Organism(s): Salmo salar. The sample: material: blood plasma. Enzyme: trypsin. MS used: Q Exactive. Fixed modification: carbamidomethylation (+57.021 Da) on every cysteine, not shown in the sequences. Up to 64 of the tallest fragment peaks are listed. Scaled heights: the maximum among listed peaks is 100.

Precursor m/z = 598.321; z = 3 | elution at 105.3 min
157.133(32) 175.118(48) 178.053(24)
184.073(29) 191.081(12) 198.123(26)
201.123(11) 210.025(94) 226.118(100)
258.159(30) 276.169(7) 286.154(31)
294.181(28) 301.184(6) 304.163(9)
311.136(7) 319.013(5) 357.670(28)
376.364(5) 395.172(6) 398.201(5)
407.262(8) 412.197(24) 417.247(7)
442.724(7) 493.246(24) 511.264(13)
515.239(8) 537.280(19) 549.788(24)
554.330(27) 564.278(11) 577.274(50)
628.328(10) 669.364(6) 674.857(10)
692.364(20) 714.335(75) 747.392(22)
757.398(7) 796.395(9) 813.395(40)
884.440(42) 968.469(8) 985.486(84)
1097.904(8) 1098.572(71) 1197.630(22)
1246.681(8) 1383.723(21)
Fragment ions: y(1) = 175.118, y(2) = 304.163, y(3) = 417.247, y(4) = 577.274, y(5) = 714.335, y(5)(2+) = 357.670, y(6) = 813.395, y(7) = 884.440, y(7)(2+) = 442.724, y(8) = 985.486, y(8)(2+) = 493.246, y(9) = 1098.572, y(9)(2+) = 549.788, y(10) = 1197.630, y(11) = 1383.723, y(11)(2+) = 692.364, y(2)-H2O = 286.154, y(6)-H2O(2+) = 398.201, y(8)-NH3 = 968.469, y(12)-H2O(2+) = 747.392, y(13)-NH3(2+) = 796.395, a(2) = 157.133, internal-PQ-CO = 198.123, internal-PQ = 226.118, internal-PQW = 412.197, internal-PQWV = 511.264
Peptide matches:
#1 IAPQWVLTAVHCLER 99%
PTMs: only the fixed ones
Theoretical neutral mass: 1791.9454 Da
Explained intensity: 69%
Cleavages seen: 11 of 14
Organism: Salmo salar
Measured neutral mass: 1791.941 Da
Order not fixed by the main ion series: I1-Q4